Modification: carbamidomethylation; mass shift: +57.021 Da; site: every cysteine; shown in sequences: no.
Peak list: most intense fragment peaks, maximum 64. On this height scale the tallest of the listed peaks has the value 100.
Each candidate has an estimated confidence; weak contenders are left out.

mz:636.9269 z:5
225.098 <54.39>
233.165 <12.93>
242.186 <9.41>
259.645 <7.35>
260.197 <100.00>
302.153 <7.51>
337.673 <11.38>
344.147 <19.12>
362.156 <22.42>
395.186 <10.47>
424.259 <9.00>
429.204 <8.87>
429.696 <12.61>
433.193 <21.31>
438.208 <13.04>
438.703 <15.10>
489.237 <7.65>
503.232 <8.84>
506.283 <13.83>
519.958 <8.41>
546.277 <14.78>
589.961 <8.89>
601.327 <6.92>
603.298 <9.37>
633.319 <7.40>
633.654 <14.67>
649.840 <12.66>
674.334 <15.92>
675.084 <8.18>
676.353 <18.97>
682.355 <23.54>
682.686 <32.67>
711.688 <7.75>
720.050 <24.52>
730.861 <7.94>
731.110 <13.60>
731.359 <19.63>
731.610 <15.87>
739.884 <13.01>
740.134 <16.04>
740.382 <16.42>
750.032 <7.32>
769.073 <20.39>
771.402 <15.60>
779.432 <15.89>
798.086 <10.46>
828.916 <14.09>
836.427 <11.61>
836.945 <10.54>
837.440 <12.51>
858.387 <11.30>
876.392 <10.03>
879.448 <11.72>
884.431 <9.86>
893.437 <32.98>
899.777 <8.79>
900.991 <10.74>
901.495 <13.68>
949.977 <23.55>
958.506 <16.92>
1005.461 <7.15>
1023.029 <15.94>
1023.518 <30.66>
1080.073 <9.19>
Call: SHHALGAN[+0.9840]SFIEDKDTGELRRPHHVDLK (75%); else SHHALGANSFIEDKDTGELRRPHHVDLK as its M+1 isotope (25%)
Deamidation and a 13C precursor both add about 1 Da.
Source protein: Large ribosomal subunit protein bL32 (rpmF, B8GW65); Precursor neutral mass: 3179.598 Da
Explained peaks, taking the likeliest candidate:
mz,ion
260.197,y2
225.098,b2
682.686,y17^3 isotope
720.050,y18^3
682.355,y17^3
362.156,b3
433.193,b4
769.073,y19^3
344.147,b3-H2O
958.506,y16^2
1023.029,y17^2
674.334,b7
779.432,y13^2
438.703,b9^2
546.277,b5
901.495,y15^2 isotope
429.696,b9-H2O^2
837.440,y14^2 isotope
836.427,y21^3
337.673,b7^2
858.387,b9-H2O
900.991,y15^2
836.945,y14^2
395.186,b8^2
798.086,y20^3
876.392,b9
242.186,y2-H2O
603.298,b6
424.259,y10^3
503.232,b10-H2O^2
519.958,y13^3
302.153,b6^2
633.319,p-H2O^5
1005.461,b10-H2O

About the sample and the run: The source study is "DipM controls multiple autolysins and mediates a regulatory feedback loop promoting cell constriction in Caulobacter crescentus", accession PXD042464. Organism(s): Caulobacter vibrioides. Experimental condition: strain: NA1000 derivative; material: cells; extract: anti-FLAG co-immunoprecipitation after formaldehyde crosslinking. Protein cleavage by trypsin. Note that the data were acquired on Q Exactive Plus with HCD fragmentation.